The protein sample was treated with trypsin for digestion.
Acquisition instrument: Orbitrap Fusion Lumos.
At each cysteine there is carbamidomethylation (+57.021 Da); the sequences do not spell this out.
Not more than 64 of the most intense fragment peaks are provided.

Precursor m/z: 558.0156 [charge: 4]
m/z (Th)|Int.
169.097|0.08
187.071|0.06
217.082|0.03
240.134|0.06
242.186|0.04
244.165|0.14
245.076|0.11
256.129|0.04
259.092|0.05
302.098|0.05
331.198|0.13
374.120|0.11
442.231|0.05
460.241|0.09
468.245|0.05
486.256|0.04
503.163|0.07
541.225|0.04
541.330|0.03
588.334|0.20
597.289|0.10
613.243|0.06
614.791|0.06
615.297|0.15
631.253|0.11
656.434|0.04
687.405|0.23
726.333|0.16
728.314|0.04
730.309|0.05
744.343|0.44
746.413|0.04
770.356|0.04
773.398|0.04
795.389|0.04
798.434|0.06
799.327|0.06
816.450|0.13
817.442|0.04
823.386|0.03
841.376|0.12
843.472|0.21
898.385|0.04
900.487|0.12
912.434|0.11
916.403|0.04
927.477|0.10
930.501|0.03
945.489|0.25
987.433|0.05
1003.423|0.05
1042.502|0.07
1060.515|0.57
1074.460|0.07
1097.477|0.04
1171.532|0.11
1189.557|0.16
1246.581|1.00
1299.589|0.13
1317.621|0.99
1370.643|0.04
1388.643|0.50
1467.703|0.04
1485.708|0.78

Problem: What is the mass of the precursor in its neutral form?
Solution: Applying (m/z − 1.00728) × 4 yields 2228.033 Da.

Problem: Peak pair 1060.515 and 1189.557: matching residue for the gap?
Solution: The step is 129.042; glutamate (E) has residue mass 129.043 and matches it.

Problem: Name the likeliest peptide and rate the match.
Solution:
#1 LKDEEEPAAGEDEEVKESPK (prob. 99%)

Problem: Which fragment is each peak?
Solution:
244.165: y2
331.198: y3
460.241: y4
588.334: y5
687.405: y6
816.450: y7
945.489: y8
1060.515: y9
1189.557: y10
1246.581: y11
1317.621: y12
1388.643: y13
1485.708: y14
242.186: b2
486.256: b4
615.297: b5
744.343: b6
912.434: b8
442.231: y4-H2O
798.434: y7-H2O
927.477: y8-H2O
1042.502: y9-H2O
614.791: y11-H2O++
1370.643: y13-H2O
1467.703: y14-H2O
468.245: b4-H2O
597.289: b5-H2O
726.333: b6-H2O
823.386: b7-H2O
169.097: internal PA
187.071: internal GE
217.082: internal ES
240.134: internal PAA
245.076: internal DE
259.092: internal EE
302.098: internal GED
374.120: internal DEE
503.163: internal DEEE
541.225: internal PAAGED

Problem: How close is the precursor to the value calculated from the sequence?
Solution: The computed m/z is 558.0156; the error is therefore 0.0 ppm.

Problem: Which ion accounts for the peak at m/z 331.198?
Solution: The ion y3 gives the peak at m/z 331.198; it corresponds to the last 3 residues (SPK), charge 1+.